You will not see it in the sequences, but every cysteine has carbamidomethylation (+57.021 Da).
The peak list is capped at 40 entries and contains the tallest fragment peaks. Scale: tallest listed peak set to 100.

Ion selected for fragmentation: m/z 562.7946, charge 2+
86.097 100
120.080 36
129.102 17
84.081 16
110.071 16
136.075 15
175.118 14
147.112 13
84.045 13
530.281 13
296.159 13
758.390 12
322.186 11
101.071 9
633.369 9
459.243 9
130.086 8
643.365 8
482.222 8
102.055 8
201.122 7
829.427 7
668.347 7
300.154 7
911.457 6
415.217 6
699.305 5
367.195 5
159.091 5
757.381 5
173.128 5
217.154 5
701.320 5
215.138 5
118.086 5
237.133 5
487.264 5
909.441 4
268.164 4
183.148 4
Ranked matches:
1. (-17.03)-QALADLAHFR	very strong, 99%
Calculated mass: 1123.5774 Da | Intensity explained: 64% | Bond coverage: 7 of 9 | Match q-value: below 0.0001 | Protein match: Serine protease 59, putative (prss59, A0A671XAI2) | Species: Sparus aurata | Stretches of unproven order: Q1-L3
Explained peaks: y1 at 175.118; y2 at 322.186; y3 at 459.243; y4 at 530.281; y5 at 643.365; y6 at 758.390; y7 at 829.427; y7 2+ at 415.217; b3 at 296.159; b4 at 367.195; b5 at 482.222; a1 at 84.045; a3 at 268.164; internal LAD at 300.154; L/I immonium at 86.097; Q immonium at 101.071; H immonium at 110.071; F immonium at 120.080

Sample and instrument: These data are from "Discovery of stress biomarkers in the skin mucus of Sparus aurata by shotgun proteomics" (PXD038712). Taxon: Sparus aurata. Sample conditions: material: skin mucus; treatment: hypoxia. The proteins had been digested by trypsin. Analysis was carried out on Q Exactive.